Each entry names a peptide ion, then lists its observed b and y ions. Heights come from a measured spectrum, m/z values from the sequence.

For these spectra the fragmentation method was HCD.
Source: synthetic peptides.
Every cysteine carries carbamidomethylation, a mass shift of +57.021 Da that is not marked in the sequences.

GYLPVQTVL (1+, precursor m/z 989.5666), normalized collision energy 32
221.092 -- 549 b2
231.170 -- 180 y2
334.176 -- 659 b3
431.229 -- 450 b4
460.277 -- 320 y4
530.297 -- 260 b5
656.398 -- 999 y6
658.356 -- 120 b6
759.404 -- 210 b7
769.482 -- 170 y7

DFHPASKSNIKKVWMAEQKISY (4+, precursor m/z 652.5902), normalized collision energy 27
182.081 -- 444 y1
269.113 -- 333 y2
400.162 -- 777 b3
590.643 -- 333 b15³⁺
614.322 -- 222 b16³⁺
638.351 -- 111 y5
677.367 -- 111 b12²⁺
736.733 -- 999 y19³⁺
742.721 -- 222 b19³⁺
780.416 -- 222 b20³⁺
838.430 -- 222 y7

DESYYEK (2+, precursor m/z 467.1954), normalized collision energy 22
147.113 -- 90 y1
245.077 -- 480 b2
276.155 -- 80 y2
332.109 -- 50 b3
439.219 -- 150 y3
602.282 -- 160 y4
689.314 -- 999 y5
818.357 -- 30 y6